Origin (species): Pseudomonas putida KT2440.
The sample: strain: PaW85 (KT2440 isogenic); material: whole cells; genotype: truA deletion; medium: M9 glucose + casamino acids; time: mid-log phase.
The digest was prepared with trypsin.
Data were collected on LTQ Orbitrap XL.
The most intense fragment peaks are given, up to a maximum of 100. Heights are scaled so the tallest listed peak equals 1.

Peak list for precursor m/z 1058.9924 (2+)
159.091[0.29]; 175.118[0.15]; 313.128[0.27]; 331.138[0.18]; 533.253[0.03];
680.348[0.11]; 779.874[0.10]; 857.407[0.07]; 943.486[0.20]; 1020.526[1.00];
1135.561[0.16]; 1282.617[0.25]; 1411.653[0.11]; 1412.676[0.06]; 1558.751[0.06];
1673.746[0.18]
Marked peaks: 175.118 y1 +R | 680.348 y5 | 1020.526 y8 +PKD | 1135.561 y9 +D | 1282.617 y10 +F | 1411.653 y11 +E | 1558.751 y12 +F | 779.874 y12^2+ | 1673.746 y13 +D | 331.138 b3 +GSW | 313.128 b3-H2O | 159.091 imm(W)
Putative peptide: GSWLDFEFDPKDC[Carbamidomethyl]VFVR
Chance of being right: 99%
Not ruled out: none found
Theoretical neutral mass: 2115.9724 Da
Precursor error: -1.0 ppm
Explained intensity: 89%
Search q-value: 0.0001
Taxon: Pseudomonas putida
Order not fixed by the main ion series: G1-W3, P10-D12, C13-V16